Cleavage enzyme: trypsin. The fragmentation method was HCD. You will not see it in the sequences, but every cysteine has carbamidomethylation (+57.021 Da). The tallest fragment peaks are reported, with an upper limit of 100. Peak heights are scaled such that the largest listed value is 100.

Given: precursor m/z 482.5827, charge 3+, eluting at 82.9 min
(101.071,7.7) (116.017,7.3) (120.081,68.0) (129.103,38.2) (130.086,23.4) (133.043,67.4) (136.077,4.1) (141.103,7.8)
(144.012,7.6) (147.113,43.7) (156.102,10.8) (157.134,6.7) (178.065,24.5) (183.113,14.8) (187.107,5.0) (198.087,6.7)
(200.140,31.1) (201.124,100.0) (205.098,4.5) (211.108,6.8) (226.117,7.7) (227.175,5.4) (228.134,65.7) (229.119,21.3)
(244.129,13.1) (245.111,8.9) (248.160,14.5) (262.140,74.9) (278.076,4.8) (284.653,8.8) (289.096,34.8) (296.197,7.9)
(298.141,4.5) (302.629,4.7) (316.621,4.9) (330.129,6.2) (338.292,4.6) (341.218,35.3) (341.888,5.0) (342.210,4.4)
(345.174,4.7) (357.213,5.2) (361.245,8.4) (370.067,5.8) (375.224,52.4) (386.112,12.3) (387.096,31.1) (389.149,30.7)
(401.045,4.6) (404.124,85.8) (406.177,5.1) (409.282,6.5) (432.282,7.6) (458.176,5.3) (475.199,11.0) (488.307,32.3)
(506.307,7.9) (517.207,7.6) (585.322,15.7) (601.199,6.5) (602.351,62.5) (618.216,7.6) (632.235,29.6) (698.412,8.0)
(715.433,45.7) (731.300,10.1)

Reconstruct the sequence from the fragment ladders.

The 3+ precursor ion, m/z 482.5827, has neutral mass 1444.726 Da.

y ions in order from the C-terminus, measured from water plus a proton (19.018):
y1 147.113: +128.095 = K
y2 262.140: +115.027 = D
y3 375.224: +113.084 = L/I
y4 488.307: +113.083 = L/I
y5 602.351: +114.044 = N
y6 715.433: +113.082 = L/I
From the final y ion to the whole peptide (MH+): 730.30 = a gap, not read here

b ladder as read from the N-terminus, with a proton (1.007) as the base:
b2 229.119: +228.112 = a gap that may be D + L/I, or E + V, or M + P (this step gives no order)
b3 389.149: +160.030 = C(+57.02)
b4 517.207: +128.058 = Q
b5 632.235: +115.028 = D
b6 731.300: +99.065 = V

Combined: [228.112 Da]CQDVLNLLDK. These steps give only the mass of each gap. L = Leu or Ile.

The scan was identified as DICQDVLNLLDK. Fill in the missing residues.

- DI: calculated 228.111, observed 228.112
Total: 1444.723 Da calculated, 1444.726 Da from the precursor.

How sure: secure, 99%
Matched peaks: 101.071 = immonium Q, 129.103 = y1-H2O, 130.086 = y1-NH3, 133.043 = immonium C(cam), 147.113 = y1, 200.140 = int LN-CO, 201.124 = a2, 211.108 = b2-H2O, 227.175 = int LL, 228.134 = int LN, 229.119 = b2, 244.129 = y2-H2O, 245.111 = y2-NH3, 262.140 = y2, 289.096 = int CQ, 341.218 = int LNL, 357.213 = y3-H2O, 375.224 = y3, 389.149 = b3, 404.124 = int CQD, 488.307 = y4, 517.207 = b4, 585.322 = y5-NH3, 602.351 = y5, 632.235 = b5, 698.412 = y6-NH3, 715.433 = y6, 731.300 = b6